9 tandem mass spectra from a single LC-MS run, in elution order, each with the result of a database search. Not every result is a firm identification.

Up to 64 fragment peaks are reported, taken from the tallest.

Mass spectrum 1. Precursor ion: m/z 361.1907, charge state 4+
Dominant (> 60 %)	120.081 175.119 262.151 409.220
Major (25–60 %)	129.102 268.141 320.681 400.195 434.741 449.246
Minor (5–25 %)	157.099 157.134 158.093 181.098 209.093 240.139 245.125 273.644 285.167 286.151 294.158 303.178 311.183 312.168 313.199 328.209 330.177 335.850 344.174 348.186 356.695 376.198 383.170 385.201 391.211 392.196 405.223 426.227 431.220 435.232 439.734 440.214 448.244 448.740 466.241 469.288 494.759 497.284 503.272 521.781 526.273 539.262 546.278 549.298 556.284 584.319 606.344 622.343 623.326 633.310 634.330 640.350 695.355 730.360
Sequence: QRN[Deamidated]GVRPSHFSR - high, 95%
Peaks accounted for:
mz,ion
175.119,y1
262.151,y2
409.220,y3
546.278,y4
273.644,y4++
633.310,y5
730.360,y6
521.781,y9++
348.186,y9+++
285.167,b2
400.195,b3
556.284,b5
356.695,b6++
405.223,b7++
448.740,b8++
158.093,y1-NH3
245.125,y2-NH3
391.211,y3-H2O
392.196,y3-NH3
268.141,b2-NH3
383.170,b3-NH3
539.262,b5-NH3
695.355,b6-NH3
439.734,b8-H2O++
313.199,int. GVR
120.081,imm(F)

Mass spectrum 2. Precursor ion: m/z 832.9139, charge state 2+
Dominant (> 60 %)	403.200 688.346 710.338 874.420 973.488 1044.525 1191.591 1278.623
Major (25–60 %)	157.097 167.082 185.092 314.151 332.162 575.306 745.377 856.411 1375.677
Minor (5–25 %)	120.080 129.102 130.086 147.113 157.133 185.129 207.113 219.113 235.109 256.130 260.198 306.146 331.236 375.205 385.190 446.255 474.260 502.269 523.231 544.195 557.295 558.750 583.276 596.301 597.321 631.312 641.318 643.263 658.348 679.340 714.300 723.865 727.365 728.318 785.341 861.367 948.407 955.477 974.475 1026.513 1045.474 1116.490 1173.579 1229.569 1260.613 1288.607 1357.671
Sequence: IAPSFAVESM[Carbamidomethyl]EDALK - very low, 15% or IAPSFAVE[Carbamidomethyl]SMEDALK - very low, 15% or [Carbamidomethyl]-IAPSFAVESMEDALK - very low, 5%
Peaks accounted for (top candidate):
mz,ion
147.113,y1
260.198,y2
331.236,y3
446.255,y4
575.306,y5
185.129,b2
129.102,y1-H2O
130.086,y1-NH3
557.295,y5-H2O
1278.623,y11-H2O
157.133,a2
120.080,imm(F)

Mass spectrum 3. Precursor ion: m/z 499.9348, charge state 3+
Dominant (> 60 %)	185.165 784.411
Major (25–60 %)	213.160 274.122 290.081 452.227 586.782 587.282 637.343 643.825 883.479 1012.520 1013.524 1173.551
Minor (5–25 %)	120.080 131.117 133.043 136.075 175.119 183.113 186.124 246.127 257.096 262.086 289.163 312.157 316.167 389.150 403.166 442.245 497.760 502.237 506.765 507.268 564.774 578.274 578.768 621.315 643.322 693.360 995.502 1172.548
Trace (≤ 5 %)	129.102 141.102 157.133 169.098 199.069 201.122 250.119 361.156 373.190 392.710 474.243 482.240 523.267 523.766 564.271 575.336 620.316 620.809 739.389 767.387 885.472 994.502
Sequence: LVLC[Carbamidomethyl]EVFK[Carbamidomethyl]YNR - high, 90%
Peaks accounted for:
mz,ion
175.119,y1
289.163,y2
452.227,y3
637.343,y4
784.411,y5
392.710,y5++
883.479,y6
442.245,y6++
1012.520,y7
506.765,y7++
1172.548,y8
586.782,y8++
643.322,y9++
213.160,b2
620.316,y4-NH3
767.387,y5-NH3
994.502,y7-H2O
995.502,y7-NH3
497.760,y7-H2O++
185.165,a2
246.127,int. LC[Carbamidomethyl]-CO
262.086,int. C[Carbamidomethyl]E-CO
274.122,int. LC[Carbamidomethyl]
290.081,int. C[Carbamidomethyl]E
373.190,int. VLC[Carbamidomethyl]
389.150,int. C[Carbamidomethyl]EV
403.166,int. LC[Carbamidomethyl]E
502.237,int. VLC[Carbamidomethyl]E
120.080,imm(F)
133.043,imm(C(cam))
136.075,imm(Y)
507.268,y7++ isotope
587.282,y8++ isotope
1013.524,y7 isotope
1173.551,y8 isotope

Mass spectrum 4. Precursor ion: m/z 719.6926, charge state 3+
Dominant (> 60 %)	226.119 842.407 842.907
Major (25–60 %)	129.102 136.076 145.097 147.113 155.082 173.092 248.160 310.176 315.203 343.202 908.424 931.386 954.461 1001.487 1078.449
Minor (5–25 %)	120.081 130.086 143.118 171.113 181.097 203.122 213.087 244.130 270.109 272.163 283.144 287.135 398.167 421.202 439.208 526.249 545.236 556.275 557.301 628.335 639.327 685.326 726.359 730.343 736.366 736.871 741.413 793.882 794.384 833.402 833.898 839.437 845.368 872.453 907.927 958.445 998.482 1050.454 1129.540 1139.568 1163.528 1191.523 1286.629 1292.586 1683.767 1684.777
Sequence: ATAVMPDGQFK[Carbamidomethyl]DISLSEYK - moderate, 75%
Peaks accounted for:
mz,ion
147.113,y1
310.176,y2
439.208,y3
526.249,y4
639.327,y5
726.359,y6
839.437,y7
954.461,y8
1139.568,y9
1286.629,y10
736.366,y12++
793.882,y13++
842.407,y14++
907.927,y15++
173.092,b2
244.130,b3
343.202,b4
129.102,y1-H2O
130.086,y1-NH3
421.202,y3-H2O
833.402,y14-H2O++
833.898,y14-NH3++
155.082,b2-H2O
226.119,b3-H2O
145.097,a2
315.203,a4
143.118,int. AV-CO
171.113,int. AV
213.087,int. PD
398.167,int. PDGQ
730.343,int. PDGQFK[Carbamidomethyl]
120.081,imm(F)
136.076,imm(Y)
736.871,y12++ isotope
794.384,y13++ isotope
842.907,y14++ isotope
908.424,y15++ isotope

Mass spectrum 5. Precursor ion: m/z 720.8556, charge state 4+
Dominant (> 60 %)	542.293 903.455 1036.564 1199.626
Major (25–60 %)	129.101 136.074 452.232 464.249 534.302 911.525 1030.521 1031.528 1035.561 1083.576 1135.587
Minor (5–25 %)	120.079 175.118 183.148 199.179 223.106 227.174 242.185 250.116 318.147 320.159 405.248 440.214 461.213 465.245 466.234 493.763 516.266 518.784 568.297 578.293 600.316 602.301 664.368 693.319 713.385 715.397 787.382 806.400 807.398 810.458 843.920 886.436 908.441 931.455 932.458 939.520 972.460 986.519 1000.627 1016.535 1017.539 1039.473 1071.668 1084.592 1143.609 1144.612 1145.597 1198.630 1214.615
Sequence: FANQILSYGAELDADHPGFK[Carbamidomethyl]DPVYR - very low, 35%
Peaks accounted for:
mz,ion
175.118,y1
534.302,y4
1135.587,y9
568.297,y9++
787.382,y13++
843.920,y14++
908.441,y15++
972.460,y17++
807.398,y21+++
461.213,b4
120.079,imm(F)
136.074,imm(Y)

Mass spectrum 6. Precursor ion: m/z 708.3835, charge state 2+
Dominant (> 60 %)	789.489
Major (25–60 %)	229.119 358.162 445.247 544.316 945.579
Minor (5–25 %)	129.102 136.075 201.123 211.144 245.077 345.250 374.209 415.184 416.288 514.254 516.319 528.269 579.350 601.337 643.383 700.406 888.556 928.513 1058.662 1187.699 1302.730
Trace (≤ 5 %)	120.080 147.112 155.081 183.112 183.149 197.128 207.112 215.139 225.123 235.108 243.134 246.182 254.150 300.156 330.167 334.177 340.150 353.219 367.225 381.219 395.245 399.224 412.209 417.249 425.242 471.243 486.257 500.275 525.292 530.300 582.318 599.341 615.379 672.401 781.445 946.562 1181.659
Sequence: AYGPVFTLYLGSK - very low, 35%
Peaks accounted for:
mz,ion
147.112,y1
781.445,y7
928.513,y8
1181.659,y11
235.108,b2
129.102,y1-H2O
207.112,a2
120.080,imm(F)
136.075,imm(Y)

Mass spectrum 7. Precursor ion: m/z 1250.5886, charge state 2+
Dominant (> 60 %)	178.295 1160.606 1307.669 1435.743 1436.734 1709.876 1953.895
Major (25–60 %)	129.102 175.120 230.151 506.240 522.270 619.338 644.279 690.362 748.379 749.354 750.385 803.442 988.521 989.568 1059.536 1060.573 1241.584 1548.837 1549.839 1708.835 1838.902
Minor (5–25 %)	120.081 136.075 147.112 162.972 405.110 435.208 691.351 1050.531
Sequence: EGMTKDEC[Carbamidomethyl]LQFTANALALAMER picked at isotope +1 - very high, 98%
Peaks accounted for:
mz,ion
175.120,y1
435.208,y3
506.240,y4
690.362,y6
803.442,y7
988.521,y9
1160.606,y11
1307.669,y12
1435.743,y13
1548.837,y14
1708.835,y15
644.279,b6-H2O
1241.584,prec-NH3++
230.151,int. TK
405.110,int. DEC[Carbamidomethyl]
120.081,imm(F)
1549.839,y14 isotope

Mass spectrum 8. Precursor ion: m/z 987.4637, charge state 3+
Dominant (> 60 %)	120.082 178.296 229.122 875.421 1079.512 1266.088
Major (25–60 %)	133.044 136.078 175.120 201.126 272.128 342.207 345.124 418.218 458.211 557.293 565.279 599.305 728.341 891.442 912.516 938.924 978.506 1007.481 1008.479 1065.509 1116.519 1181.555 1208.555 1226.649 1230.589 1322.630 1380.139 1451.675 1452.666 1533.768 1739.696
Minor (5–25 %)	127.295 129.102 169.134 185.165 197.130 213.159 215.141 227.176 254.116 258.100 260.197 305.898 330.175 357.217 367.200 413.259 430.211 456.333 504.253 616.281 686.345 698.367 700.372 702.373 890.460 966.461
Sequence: VGDLYFNTGDVLTLDQEGFFYFQDR picked at isotope +1 - high, 85%
Peaks accounted for:
mz,ion
175.120,y1
418.218,y3
565.279,y4
728.341,y5
875.421,y6
1079.512,y8
1208.555,y9
272.128,b3
1181.555,b11
254.116,b3-H2O
367.200,b4-H2O
129.102,a2
458.211,int. FFY
120.082,imm(F)
136.078,imm(Y)

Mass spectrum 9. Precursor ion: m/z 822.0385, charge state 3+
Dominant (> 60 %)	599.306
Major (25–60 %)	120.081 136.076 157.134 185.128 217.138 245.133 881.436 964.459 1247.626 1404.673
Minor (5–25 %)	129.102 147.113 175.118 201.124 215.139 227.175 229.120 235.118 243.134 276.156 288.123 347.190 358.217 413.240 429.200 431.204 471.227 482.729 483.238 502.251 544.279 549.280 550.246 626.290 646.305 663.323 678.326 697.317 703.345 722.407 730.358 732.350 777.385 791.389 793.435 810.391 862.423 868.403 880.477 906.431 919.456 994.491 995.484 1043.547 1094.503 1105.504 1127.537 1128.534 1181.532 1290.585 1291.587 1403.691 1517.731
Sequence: VIC[Carbamidomethyl]VEGDSAFGFSGMEVETIC[Carbamidomethyl]R picked at isotope +1 - high, 90%
Peaks accounted for:
mz,ion
175.118,y1
549.280,y4
678.326,y5
777.385,y6
906.431,y7
1094.503,y9
1181.532,y10
431.204,y3-NH3
120.081,imm(F)

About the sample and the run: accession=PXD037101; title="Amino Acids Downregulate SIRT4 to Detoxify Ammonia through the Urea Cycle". The specimen is from Mus musculus. The study asks how amino acids regulate ammonia removal and shows that SIRT4 removes lysine carbamylation from ornithine transcarbamylase (OTC K307) to inactivate it. These two runs are carbamyl-lysine-enriched peptide analyses of mouse liver, used to screen for carbamylated proteins. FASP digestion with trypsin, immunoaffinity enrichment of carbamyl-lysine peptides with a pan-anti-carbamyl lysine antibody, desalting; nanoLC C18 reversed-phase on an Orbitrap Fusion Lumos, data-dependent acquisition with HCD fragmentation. Conditions of this sample: material: liver; extract: carbamyl-lysine peptide immunoenrichment. Cleavage enzyme: trypsin. Spectra were acquired by HCD fragmentation; the instrument was Orbitrap Fusion Lumos.